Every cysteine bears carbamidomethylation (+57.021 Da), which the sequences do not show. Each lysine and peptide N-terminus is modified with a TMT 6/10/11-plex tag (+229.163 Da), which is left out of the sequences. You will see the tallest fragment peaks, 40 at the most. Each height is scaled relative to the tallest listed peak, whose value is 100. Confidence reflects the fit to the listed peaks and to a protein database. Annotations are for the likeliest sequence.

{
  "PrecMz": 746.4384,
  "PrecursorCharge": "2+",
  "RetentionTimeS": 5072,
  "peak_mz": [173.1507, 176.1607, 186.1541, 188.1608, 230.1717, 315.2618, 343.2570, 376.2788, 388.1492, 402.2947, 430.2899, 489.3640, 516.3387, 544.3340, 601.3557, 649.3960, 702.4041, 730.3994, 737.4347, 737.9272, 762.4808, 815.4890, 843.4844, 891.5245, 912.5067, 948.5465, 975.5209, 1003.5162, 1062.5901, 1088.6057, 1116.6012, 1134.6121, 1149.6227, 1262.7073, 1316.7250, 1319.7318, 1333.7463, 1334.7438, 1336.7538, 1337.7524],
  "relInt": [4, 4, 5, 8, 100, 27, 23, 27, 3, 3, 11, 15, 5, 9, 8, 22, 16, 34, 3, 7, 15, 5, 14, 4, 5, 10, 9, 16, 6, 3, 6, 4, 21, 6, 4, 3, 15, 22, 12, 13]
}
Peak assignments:
* 376.2788 = y(1)
* 489.3640 = y(2)
* 649.3960 = y(3)
* 762.4808 = y(4)
* 891.5245 = y(5)
* 948.5465 = y(6)
* 1062.5901 = y(7)
* 1149.6227 = y(8)
* 343.2570 = b(1)
* 430.2899 = b(2)
* 544.3340 = b(3)
* 601.3557 = b(4)
* 730.3994 = b(5)
* 843.4844 = b(6)
* 1003.5162 = b(7)
* 1116.6012 = b(8)
* 315.2618 = a(1)
* 402.2947 = a(2)
* 516.3387 = a(3)
* 702.4041 = a(5)
* 815.4890 = a(6)
* 975.5209 = a(7)
* 1088.6057 = a(8)
* 737.4347 = prec-H2O 2+
* 737.9272 = prec-NH3 2+
* 388.1492 = SNGE internal
* 230.1717 = intact tag
Top hit: ISNGELCLK (prob. 99%)
Modified residues: only the fixed ones
Calculated monoisotopic mass: 1490.8532 Da
Error: +6.0 ppm
Bond coverage: 8 of 8
Protein: Ferredoxin-like protein (Dhaf_2773, B8FX78)
Protein positions: 22-30
Order not fixed by the main ion series: none

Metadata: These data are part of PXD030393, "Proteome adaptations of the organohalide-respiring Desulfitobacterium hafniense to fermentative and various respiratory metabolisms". The sample comes from Desulfitobacterium hafniense DCB-2. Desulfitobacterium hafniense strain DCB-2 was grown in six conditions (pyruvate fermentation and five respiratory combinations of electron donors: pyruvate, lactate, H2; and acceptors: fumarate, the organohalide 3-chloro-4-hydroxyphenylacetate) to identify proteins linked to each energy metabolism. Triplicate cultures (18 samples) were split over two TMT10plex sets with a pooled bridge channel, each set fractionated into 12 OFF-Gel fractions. Sample conditions: strain: DCB-2; material: cells; extract: OFF-Gel peptide fraction; fraction: 07. enzyme=trypsin. The fragmentation method was HCD, and the measurements were made on Orbitrap Fusion Lumos.